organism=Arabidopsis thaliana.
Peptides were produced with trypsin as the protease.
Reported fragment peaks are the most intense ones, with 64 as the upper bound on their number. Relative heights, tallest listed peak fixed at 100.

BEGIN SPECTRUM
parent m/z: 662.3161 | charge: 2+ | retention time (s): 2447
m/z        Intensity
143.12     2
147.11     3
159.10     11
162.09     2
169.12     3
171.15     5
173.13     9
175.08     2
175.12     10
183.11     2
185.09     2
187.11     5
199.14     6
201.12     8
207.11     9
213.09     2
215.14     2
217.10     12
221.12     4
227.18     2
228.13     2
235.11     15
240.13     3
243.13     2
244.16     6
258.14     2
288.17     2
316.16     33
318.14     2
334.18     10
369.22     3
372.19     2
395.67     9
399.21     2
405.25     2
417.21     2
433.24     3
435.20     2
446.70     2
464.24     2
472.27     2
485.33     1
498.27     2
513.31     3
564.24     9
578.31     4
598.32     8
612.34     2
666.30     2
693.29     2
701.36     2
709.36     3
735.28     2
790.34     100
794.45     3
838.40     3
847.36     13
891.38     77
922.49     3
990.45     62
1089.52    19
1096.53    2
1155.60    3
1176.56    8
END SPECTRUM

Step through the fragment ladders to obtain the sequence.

Precursor neutral mass is 1322.618 Da (m/z 662.3161, charge state 2+).

y ions in order from the C-terminus, measured from water plus a proton (19.018):
y1 175.12: +156.10 = R
y3 435.20: +260.08 = possibly E + M
y4 564.24: +129.04 = E
y5 693.29: +129.05 = E
y6 790.34: +97.05 = P
y7 891.38: +101.04 = T
y8 990.45: +99.07 = V
y9 1089.52: +99.07 = V
y10 1176.56: +87.04 = S
The whole peptide (MH+) lies 147.06 above the last y ion, matching F

b ions, from the N-terminus, starting at a proton (1.007):
b2 235.11: +234.10 = possibly A + Y, or F + S, or H + P
b3 334.18: +99.07 = V
b4 433.24: +99.06 = V

Combined: FSVVTPEE(260.08 Da)R. These steps give only the mass of each gap.

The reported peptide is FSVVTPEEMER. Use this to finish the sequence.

260.08 Da is ME, whose residues add up to 260.083.
Calculated mass 1322.618 Da; observed 1322.618 Da.

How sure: near certain
Ions assigned: 175.12: y1 +R; 435.20: y3 +ME; 564.24: y4 +E; 693.29: y5 +E; 790.34: y6 +P; 395.67: y6(2+); 891.38: y7 +T; 990.45: y8 +V; 1089.52: y9 +V; 1176.56: y10 +S; 235.11: b2 +FS; 334.18: b3 +V; 433.24: b4 +V; 217.10: b2-H2O; 316.16: b3-H2O; 207.11: a2; 405.25: a4; 171.15: internal VV-CO; 173.13: internal VT-CO; 183.11: internal VT-H2O; 187.11: internal SV; 199.14: internal VV; 201.12: internal VT